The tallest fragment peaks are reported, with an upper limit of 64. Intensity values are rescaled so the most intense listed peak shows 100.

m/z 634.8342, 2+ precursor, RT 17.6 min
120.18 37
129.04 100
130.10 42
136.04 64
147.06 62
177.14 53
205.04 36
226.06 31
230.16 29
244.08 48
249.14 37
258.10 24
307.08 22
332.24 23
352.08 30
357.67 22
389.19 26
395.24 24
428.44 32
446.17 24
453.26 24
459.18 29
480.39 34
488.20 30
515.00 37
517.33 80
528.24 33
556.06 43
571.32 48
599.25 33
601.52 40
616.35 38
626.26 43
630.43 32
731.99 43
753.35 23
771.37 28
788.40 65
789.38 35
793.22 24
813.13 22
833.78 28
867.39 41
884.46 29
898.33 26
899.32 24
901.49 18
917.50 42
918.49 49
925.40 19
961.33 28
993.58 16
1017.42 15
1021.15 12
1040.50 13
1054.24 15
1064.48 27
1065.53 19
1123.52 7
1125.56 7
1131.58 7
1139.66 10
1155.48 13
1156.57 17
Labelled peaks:
120.18 → imm(F)
129.04 → y1-H2O
147.06 → y1
177.14 → a2
205.04 → b2
332.24 → y3
352.08 → b3
446.17 → y4
453.26 → a4
459.18 → y9++
517.33 → y5
630.43 → y6
771.37 → y8-NH3
788.40 → y8
789.38 → y8 isotope
917.50 → y9
1064.48 → y10
1065.53 → b10
ID: GFFEGTIANKGK (0.99)
Elemental formula: C58H89N15O17
Monoisotopic mass: 1267.6561 Da
Precursor mass error: -1.8 ppm
Matched intensity: 37%
Bond coverage: 9 of 11
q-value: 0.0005
Precursor neutral mass: 1267.654 Da

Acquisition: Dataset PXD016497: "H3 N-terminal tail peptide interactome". The analysed material came from Xenopus laevis. The sample: material: egg extract; extract: biotinylated H3.3 N-terminal tail peptide pull-down, streptavidin beads. enzyme=trypsin. Instrument: Orbitrap Fusion; fragmentation: HCD. Fragment masses are of low resolution, good to about 0.5 m/z.